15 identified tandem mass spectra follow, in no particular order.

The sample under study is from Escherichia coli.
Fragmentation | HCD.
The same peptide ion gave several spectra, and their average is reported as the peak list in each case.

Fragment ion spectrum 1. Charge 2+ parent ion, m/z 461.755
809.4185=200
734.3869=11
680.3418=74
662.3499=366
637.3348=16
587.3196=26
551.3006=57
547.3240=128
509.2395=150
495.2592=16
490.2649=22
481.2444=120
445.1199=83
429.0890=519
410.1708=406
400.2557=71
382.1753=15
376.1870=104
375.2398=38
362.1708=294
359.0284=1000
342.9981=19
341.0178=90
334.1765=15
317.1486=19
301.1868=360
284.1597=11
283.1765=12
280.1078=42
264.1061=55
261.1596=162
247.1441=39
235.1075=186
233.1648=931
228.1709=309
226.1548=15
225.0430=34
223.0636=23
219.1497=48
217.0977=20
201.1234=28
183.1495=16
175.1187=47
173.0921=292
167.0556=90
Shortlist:
1. IFDFVKPG, 0.99
Monoisotopic mass: 921.4960 Da | Protein: Fructose-bisphosphate aldolase class 2 (fbaA, P0AB71) | Taxon: Escherichia coli
Marked peaks:
173.0921  y2
301.1868  y3
400.2557  y4
547.3240  y5
662.3499  y6
809.4185  y7
261.1596  b2
376.1870  b3
283.1765  y3-18
284.1597  y3-17
233.1648  a2
362.1708  DFV internal
375.2398  FVK internal
410.1708  FDF internal
490.2649  DFVK internal
509.2395  FDFV internal

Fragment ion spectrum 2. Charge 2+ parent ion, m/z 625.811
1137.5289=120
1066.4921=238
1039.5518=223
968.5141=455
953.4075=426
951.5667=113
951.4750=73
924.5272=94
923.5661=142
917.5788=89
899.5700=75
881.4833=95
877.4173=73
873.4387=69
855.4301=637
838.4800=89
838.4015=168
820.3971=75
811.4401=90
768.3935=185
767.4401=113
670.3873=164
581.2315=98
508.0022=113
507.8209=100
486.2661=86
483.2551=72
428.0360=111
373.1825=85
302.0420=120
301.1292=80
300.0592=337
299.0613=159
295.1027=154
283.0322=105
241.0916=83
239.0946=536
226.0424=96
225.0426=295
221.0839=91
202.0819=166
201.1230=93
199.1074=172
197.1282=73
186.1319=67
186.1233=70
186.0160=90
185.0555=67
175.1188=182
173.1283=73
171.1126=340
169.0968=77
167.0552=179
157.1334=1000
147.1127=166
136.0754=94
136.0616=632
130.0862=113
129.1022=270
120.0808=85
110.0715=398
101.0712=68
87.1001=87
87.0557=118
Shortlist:
1. IAISERPALNS(ph), 0.99
Monoisotopic mass: 1249.6068 Da | Protein: Small heat shock protein IbpB (ibpB, P0C058) | Taxon: Escherichia coli
Marked peaks:
186.0160  y1
300.0592  y2
581.2315  y5
953.4075  y8
1066.4921  y9
1137.5289  y10
670.3873  b6
767.4401  b7
838.4800  b8
951.5667  b9
202.0819  y2-98
283.0322  y2-17
483.2551  y5-98
768.3935  y7-98
855.4301  y8-98
968.5141  y9-98
1039.5518  y10-98
157.1334  a2
923.5661  a9
169.0968  PA internal
173.1283  IS-28 internal
201.1230  IS internal
373.1825  SER internal
486.2661  ISER internal
87.0557  N immonium

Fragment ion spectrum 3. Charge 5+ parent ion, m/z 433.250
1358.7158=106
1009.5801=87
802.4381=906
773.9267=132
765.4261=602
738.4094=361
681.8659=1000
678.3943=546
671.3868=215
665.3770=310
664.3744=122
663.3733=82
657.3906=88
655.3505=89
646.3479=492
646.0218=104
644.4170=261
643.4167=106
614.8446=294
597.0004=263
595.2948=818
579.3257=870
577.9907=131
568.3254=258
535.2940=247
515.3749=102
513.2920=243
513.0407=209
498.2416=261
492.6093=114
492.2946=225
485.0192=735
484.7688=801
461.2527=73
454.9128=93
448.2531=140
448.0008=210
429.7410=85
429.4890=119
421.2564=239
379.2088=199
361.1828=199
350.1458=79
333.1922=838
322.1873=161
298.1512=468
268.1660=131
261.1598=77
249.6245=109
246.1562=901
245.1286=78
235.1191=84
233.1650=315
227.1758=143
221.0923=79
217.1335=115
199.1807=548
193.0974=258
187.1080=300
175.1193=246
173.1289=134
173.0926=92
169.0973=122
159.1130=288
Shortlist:
1. ILFGKGAIAGLREQIPHDAR, 0.99
Monoisotopic mass: 2161.2120 Da | Protein: NADPH-dependent aldehyde reductase YqhD (yqhD, Q46856) | Taxon: Escherichia coli
Marked peaks:
175.1193  y1
246.1562  y2
361.1828  y3
498.2416  y4
249.6245  y4^2
595.2948  y5
298.1512  y5^2
646.3479  y11^2
681.8659  y12^2
454.9128  y12^3
738.4094  y13^2
492.6093  y13^3
773.9267  y14^2
802.4381  y15^2
535.2940  y15^3
577.9907  y16^3
597.0004  y17^3
646.0218  y18^3
227.1758  b2
663.3733  b19^3
199.1807  a2
233.1650  LF-28 internal
235.1191  PH internal
261.1598  LF internal
333.1922  FGK internal
350.1458  PHD internal

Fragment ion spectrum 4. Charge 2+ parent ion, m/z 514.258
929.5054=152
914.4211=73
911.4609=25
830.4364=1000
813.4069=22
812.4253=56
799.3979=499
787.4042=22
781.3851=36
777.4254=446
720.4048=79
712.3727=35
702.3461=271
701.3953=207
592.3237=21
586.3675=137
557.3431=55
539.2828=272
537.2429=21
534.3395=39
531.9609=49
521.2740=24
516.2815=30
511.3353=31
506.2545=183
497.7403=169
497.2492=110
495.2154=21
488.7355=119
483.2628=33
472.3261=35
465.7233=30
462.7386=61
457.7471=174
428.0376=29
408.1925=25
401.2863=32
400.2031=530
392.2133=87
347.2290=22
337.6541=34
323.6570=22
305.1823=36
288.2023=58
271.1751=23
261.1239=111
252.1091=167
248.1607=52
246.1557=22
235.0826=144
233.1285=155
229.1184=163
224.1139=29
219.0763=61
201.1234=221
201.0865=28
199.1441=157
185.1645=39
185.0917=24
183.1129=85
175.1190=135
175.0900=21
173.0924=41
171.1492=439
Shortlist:
1. IDPYFSGTK, 0.99
Monoisotopic mass: 1026.5022 Da | Protein: Glycerol kinase (glpK, P0A6F3) | Taxon: Escherichia coli
Marked peaks:
248.1607  y2
305.1823  y3
392.2133  y4
539.2828  y5
702.3461  y6
799.3979  y7
400.2031  y7^2
914.4211  y8
229.1184  b2
521.2740  y5-18
781.3851  y7-18
201.1234  a2
408.1925  PYF internal

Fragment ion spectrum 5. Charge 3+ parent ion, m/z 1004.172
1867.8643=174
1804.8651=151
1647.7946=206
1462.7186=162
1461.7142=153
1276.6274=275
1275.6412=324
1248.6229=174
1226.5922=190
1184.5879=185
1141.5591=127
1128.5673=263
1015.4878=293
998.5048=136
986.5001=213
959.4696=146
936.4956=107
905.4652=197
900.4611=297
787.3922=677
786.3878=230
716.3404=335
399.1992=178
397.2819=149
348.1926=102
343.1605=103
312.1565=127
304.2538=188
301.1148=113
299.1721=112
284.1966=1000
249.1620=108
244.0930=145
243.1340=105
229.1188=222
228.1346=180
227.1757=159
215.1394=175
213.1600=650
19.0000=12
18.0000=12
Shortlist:
1. IVALYGLGDQLGYGEWFLDALGM(ox)LHDK, 0.90
Monoisotopic mass: 3009.4946 Da | Protein: Flavodoxin 2 (fldB, P0ABY4) | Taxon: Escherichia coli
Marked peaks:
399.1992  y3
716.3404  y6
900.4611  y8
1015.4878  y9
1128.5673  y10
1275.6412  y11
1461.7142  y12
1647.7946  y14
1867.8643  y16
213.1600  b2
284.1966  b3
397.2819  b4
998.5048  prec-17^3
228.1346  GLG internal
229.1188  LD internal
244.0930  DQ internal
299.1721  QLG internal
301.1148  GDQ internal
343.1605  GLGD internal
348.1926  ALY internal
1276.6274  y11 iso1
1462.7186  y12 iso1

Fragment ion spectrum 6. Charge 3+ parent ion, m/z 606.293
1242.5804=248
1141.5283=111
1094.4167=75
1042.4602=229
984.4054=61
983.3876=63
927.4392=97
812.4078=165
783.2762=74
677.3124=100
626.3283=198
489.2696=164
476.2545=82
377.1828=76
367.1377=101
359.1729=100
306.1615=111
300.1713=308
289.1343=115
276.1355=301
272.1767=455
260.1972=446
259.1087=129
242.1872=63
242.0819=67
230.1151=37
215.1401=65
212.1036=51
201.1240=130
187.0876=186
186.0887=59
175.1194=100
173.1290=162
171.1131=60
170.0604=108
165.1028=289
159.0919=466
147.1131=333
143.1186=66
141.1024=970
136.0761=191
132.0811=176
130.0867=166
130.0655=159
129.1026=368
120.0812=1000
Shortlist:
1. IWFQTVDDWHNDLK, 0.99
Monoisotopic mass: 1815.8580 Da
Marked peaks:
147.1131  y1
260.1972  y2
489.2696  y4
626.3283  y5
812.4078  y6
927.4392  y7
1042.4602  y8
1141.5283  y9
1242.5804  y10
300.1713  b2
129.1026  y1-18
130.0867  y1-17
242.1872  y2-18
677.3124  y11-17^2
272.1767  a2
173.1290  TV-28 internal
201.1240  TV internal
212.1036  QT-18 internal
230.1151  QT internal
276.1355  FQ internal
359.1729  FQT-18 internal
367.1377  HND internal
377.1828  FQT internal
476.2545  FQTV internal
120.0812  F immonium
159.0919  W immonium

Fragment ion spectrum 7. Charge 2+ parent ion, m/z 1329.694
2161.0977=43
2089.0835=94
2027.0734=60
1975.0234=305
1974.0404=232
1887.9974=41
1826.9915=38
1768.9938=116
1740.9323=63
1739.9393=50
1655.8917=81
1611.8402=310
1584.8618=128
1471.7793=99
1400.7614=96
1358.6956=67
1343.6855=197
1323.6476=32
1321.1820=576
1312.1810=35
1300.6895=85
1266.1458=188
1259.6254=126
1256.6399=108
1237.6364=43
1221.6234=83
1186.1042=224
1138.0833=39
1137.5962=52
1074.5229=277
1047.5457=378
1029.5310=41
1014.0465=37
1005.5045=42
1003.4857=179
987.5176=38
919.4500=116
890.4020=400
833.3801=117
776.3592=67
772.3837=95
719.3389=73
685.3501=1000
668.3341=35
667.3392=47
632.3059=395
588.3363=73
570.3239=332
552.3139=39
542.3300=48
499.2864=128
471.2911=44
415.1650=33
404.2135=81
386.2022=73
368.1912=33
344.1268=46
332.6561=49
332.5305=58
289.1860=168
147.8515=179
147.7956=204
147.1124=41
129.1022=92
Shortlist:
1. KGAELAN(deam)SFKPDVIIALGGGSPMDAAK, 0.99
Monoisotopic mass: 2657.3735 Da | Protein: Bifunctional aldehyde-alcohol dehydrogenase AdhE (adhE, P0A9Q7) | Taxon: Escherichia coli
Marked peaks:
147.1124  y1
289.1860  y3
404.2135  y4
632.3059  y6
719.3389  y7
776.3592  y8
833.3801  y9
890.4020  y10
1003.4857  y11
1074.5229  y12
1300.6895  y14
1611.8402  y17
1739.9393  y18
1974.0404  y20
987.5176  y20^2
386.2022  b4
499.2864  b5
570.3239  b6
685.3501  b7
772.3837  b8
919.4500  b9
1047.5457  b10
1259.6254  b12
1358.6956  b13
1471.7793  b14
1584.8618  b15
1655.8917  b16
1768.9938  b17
2027.0734  b21
1014.0465  b21^2
1256.6399  b26^2
129.1022  y1-18
368.1912  b4-18
552.3139  b6-18
667.3392  b7-18
1029.5310  b10-18
471.2911  a5
542.3300  a6
1321.1820  prec-17^2
344.1268  PMD internal
415.1650  PMDA internal
668.3341  b7-18 iso1
1740.9323  y18 iso1
1975.0234  y20 iso1

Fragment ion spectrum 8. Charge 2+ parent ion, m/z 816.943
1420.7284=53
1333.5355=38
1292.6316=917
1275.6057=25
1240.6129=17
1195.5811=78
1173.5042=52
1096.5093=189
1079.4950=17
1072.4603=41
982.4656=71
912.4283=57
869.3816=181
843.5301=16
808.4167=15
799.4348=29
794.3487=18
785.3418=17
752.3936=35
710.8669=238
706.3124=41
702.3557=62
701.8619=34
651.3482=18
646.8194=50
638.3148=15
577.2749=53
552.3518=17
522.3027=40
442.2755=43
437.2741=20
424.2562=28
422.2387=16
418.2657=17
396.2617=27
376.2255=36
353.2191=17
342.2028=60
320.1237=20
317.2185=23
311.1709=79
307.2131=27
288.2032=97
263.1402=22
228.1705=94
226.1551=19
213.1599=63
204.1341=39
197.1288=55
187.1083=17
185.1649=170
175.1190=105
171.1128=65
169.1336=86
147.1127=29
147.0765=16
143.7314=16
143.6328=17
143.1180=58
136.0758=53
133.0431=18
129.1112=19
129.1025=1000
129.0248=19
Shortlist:
1. IVKPVNIYEC(cam)ELR, 0.99
Monoisotopic mass: 1631.8705 Da
Marked peaks:
175.1190  y1
288.2032  y2
577.2749  y4
706.3124  y5
869.3816  y6
982.4656  y7
1096.5093  y8
1195.5811  y9
1292.6316  y10
646.8194  y10^2
1420.7284  y11
710.8669  y11^2
213.1599  b2
1275.6057  y10-17
701.8619  y11-18^2
702.3557  y11-17^2
185.1649  a2
169.1336  PV-28 internal
197.1288  PV internal
226.1551  KP internal
228.1705  VK internal
311.1709  PVN internal
424.2562  PVNI internal
129.1112  R immonium
133.0431  C(cam) immonium
136.0758  Y immonium

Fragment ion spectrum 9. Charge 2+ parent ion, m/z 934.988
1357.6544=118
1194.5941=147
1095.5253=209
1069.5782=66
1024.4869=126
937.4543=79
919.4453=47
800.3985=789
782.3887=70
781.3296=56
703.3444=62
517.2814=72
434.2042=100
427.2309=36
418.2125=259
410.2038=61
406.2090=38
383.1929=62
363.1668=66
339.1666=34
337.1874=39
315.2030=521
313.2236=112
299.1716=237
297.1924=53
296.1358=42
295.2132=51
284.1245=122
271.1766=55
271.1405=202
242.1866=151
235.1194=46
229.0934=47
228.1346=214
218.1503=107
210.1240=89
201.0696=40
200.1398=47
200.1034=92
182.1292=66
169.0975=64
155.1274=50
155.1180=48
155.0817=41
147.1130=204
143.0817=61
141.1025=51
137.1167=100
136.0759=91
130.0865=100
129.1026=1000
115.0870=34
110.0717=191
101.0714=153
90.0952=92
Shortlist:
1. IKAAQYVASHPGEVCPAK, 0.99
Monoisotopic mass: 1867.9615 Da | Protein: Alkyl hydroperoxide reductase C (ahpC, P0AE08) | Taxon: Escherichia coli
Marked peaks:
147.1130  y1
218.1503  y2
315.2030  y3
418.2125  y4
517.2814  y5
703.3444  y7
800.3985  y8
937.4543  y9
1024.4869  y10
1095.5253  y11
1194.5941  y12
1357.6544  y13
242.1866  b2
313.2236  b3
1069.5782  b10
129.1026  y1-18
130.0865  y1-17
200.1398  y2-18
297.1924  y3-18
782.3887  y8-18
919.4453  y9-18
295.2132  b3-18
115.0870  AA-28 internal
141.1025  PA-28 internal
143.0817  AA internal
155.0817  PG internal
169.0975  PA internal
200.1034  AQ internal
201.0696  CP internal
235.1194  HP internal
271.1405  AAQ internal
271.1766  KAA internal
284.1245  PGE internal
296.1358  ASH internal
363.1668  AQY internal
383.1929  PGEV internal
434.2042  AAQY internal
101.0714  Q immonium
110.0717  H immonium
136.0759  Y immonium

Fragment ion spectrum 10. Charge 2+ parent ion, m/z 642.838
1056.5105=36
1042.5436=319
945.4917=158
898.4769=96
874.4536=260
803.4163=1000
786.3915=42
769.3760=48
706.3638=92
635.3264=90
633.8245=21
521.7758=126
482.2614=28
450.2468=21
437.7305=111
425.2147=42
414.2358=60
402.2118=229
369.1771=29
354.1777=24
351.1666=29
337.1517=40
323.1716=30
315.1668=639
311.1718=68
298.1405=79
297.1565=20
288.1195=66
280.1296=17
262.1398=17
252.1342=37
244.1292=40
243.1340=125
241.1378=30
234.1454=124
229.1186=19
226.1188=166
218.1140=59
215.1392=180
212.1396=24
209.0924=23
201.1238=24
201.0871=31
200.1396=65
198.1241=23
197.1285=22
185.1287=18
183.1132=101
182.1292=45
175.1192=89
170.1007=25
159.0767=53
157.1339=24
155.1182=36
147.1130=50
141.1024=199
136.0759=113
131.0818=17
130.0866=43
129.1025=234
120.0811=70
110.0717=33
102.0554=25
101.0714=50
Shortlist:
1. IEPAAPAGQFQR, 0.99
Monoisotopic mass: 1283.6622 Da
Marked peaks:
175.1192  y1
450.2468  y3
635.3264  y5
706.3638  y6
803.4163  y7
402.2118  y7^2
874.4536  y8
437.7305  y8^2
945.4917  y9
1042.5436  y10
521.7758  y10^2
243.1340  b2
482.2614  b5
786.3915  y7-17
215.1392  a2
226.1188  PAG internal
280.1296  EPA-18 internal
297.1565  APAG internal
298.1405  EPA internal
311.1718  AAPA internal
354.1777  PAGQ internal
369.1771  EPAA internal
101.0714  Q immonium
102.0554  E immonium
120.0811  F immonium

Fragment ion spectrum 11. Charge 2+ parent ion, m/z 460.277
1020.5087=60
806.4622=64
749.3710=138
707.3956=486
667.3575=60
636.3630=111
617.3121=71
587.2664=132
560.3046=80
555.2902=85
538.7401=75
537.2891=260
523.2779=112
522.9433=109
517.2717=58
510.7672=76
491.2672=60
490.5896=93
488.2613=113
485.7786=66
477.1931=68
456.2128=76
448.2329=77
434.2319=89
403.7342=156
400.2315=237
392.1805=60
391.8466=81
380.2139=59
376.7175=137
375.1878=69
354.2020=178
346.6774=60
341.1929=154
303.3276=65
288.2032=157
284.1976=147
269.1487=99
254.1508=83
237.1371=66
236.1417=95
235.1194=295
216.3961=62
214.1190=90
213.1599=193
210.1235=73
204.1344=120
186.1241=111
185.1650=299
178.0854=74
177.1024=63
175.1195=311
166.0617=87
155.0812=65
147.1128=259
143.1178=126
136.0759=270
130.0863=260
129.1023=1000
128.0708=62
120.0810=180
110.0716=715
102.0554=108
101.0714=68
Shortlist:
1. IVAVHPQR, 0.99
Monoisotopic mass: 918.5399 Da | Protein: Bifunctional protein GlmU (glmU, P0ACC7) | Taxon: Escherichia coli
Marked peaks:
175.1195  y1
400.2315  y3
537.2891  y4
269.1487  y4^2
636.3630  y5
707.3956  y6
354.2020  y6^2
806.4622  y7
403.7342  y7^2
213.1599  b2
284.1976  b3
185.1650  a2
101.0714  Q immonium
110.0716  H immonium

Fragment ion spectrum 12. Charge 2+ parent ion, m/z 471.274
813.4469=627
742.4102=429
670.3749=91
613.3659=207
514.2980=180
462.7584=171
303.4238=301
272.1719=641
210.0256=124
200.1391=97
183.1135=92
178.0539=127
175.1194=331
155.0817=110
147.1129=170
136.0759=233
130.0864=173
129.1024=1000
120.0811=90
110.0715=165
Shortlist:
1. KAEVIEPR, 0.99
Monoisotopic mass: 940.5342 Da | Protein: Poly-beta-1,6-N-acetyl-D-glucosamine export protein (pgaA, P69434) | Taxon: Escherichia coli
Marked peaks:
175.1194  y1
272.1719  y2
514.2980  y4
613.3659  y5
742.4102  y6
813.4469  y7
200.1391  b2
670.3749  b6
183.1135  b2-17
462.7584  prec-17^2

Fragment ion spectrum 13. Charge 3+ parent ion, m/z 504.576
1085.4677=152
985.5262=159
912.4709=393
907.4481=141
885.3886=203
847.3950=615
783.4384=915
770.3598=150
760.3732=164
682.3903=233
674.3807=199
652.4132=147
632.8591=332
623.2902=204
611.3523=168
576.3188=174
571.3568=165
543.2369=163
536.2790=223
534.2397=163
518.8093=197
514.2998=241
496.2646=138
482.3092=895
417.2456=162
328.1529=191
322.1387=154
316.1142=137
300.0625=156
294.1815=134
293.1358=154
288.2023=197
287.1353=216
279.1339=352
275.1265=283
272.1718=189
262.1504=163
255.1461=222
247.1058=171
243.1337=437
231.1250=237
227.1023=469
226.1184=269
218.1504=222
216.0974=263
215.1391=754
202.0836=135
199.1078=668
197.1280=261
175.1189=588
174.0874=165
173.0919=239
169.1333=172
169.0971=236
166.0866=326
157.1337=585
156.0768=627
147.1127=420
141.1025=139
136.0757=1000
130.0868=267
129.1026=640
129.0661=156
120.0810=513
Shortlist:
1. IEALAEDFSDKHH, 0.99
Monoisotopic mass: 1510.7052 Da | Protein: Glutamine--fructose-6-phosphate aminotransferase [isomerizing] (glmS, P17169) | Taxon: Escherichia coli
Marked peaks:
156.0768  y1
293.1358  y2
623.2902  y5
770.3598  y6
885.3886  y7
1085.4677  y9
543.2369  y9^2
243.1337  b2
275.1265  y2-18
215.1391  a2
120.0810  F immonium

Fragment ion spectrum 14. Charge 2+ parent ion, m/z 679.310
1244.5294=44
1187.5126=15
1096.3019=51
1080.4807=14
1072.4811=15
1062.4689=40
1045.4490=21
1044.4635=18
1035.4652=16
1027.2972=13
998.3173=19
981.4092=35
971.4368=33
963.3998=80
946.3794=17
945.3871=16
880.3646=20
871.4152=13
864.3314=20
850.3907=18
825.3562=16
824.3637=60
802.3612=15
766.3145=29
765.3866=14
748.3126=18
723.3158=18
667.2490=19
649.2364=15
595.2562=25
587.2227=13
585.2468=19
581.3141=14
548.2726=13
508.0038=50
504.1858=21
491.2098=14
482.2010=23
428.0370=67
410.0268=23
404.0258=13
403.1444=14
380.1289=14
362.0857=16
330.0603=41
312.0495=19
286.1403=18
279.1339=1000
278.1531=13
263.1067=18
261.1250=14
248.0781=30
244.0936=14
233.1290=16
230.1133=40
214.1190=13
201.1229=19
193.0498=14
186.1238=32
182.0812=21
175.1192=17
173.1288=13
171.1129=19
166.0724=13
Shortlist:
1. IGDTFTQGEMMK, 0.90
Monoisotopic mass: 1356.6054 Da | Protein: Peptide chain release factor RF3 (prfC, P0A7I4) | Taxon: Escherichia coli
Marked peaks:
278.1531  y2
595.2562  y5
723.3158  y6
824.3637  y7
971.4368  y8
1072.4811  y9
1187.5126  y10
1244.5294  y11
171.1129  b2
286.1403  b3
261.1250  y2-17
585.2468  y10-18^2
825.3562  y7 iso1

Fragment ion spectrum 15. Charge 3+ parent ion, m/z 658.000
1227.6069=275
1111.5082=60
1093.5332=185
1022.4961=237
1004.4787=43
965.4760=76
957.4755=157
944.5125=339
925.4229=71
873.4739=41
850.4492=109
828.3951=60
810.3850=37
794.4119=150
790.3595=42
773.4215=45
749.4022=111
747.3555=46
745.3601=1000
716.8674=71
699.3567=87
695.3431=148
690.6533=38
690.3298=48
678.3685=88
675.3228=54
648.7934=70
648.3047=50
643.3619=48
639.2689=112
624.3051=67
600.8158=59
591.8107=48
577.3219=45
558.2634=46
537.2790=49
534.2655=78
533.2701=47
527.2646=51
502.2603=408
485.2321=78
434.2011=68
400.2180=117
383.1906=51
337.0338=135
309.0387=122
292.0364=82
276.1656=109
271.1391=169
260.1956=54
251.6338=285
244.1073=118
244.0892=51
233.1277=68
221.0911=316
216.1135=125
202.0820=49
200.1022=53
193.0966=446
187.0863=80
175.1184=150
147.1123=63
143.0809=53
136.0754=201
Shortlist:
1. KESSVKGYAGDTATTSEIK, 0.99
Monoisotopic mass: 1970.9797 Da
Marked peaks:
147.1123  y1
260.1956  y2
577.3219  y5
678.3685  y6
749.4022  y7
850.4492  y8
965.4760  y9
1022.4961  y10
1093.5332  y11
1004.4787  y10-18
648.3047  y13-18^2
648.7934  y13-17^2
136.0754  Y immonium